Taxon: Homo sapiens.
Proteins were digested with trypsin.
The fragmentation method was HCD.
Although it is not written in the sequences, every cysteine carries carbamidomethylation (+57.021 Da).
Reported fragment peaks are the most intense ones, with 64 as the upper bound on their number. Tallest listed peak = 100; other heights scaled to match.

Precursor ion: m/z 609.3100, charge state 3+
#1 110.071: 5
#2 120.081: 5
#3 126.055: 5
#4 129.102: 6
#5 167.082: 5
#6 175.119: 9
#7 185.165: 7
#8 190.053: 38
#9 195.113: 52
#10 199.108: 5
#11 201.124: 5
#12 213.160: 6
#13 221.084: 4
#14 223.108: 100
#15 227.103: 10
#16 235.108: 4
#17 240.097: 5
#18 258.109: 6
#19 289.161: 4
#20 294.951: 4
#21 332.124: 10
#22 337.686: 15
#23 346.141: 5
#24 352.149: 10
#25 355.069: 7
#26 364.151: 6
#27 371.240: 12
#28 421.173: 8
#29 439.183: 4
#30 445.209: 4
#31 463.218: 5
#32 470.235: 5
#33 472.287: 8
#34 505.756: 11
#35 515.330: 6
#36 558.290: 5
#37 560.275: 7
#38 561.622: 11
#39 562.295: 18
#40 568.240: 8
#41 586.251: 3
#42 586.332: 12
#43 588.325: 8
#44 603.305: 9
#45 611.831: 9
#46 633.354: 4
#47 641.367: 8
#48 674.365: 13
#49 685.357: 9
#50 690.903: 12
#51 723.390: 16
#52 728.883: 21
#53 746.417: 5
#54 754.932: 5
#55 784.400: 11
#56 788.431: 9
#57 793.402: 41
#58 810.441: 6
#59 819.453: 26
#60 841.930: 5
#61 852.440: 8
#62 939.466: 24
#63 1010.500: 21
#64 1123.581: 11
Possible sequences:
1) [Acetyl]-TPESFVLASEHNTPVR [99%]
Protein match: Tyrosine-protein phosphatase non-receptor type 12 (PTPN12, Q05209) | Taxon: Homo sapiens
Matched peaks:
  110.071 imm H
  120.081 imm F
  175.119 y1
  185.165 internal VL-CO
  199.108 internal TP
  213.160 internal VL
  223.108 b2-H2O
  227.103 internal PE
  235.108 internal SF
  346.141 internal ESF-H2O
  352.149 b3-H2O
  364.151 internal ESF
  371.240 y3
  439.183 b4-H2O
  463.218 internal ESFV
  470.235 y8^2
  472.287 y4
  505.756 y9^2
  560.275 internal PESFV
  561.622 y15^3
  562.295 y10^2
  586.251 b5-H2O
  586.332 y5
  603.305 precursor-H2O^3
  611.831 y11^2
  723.390 y6
  728.883 y13^2
  784.400 y14-H2O^2
  793.402 y14^2
  841.930 y15^2
  852.440 y7
  939.466 y8
  1010.500 y9
  1123.581 y10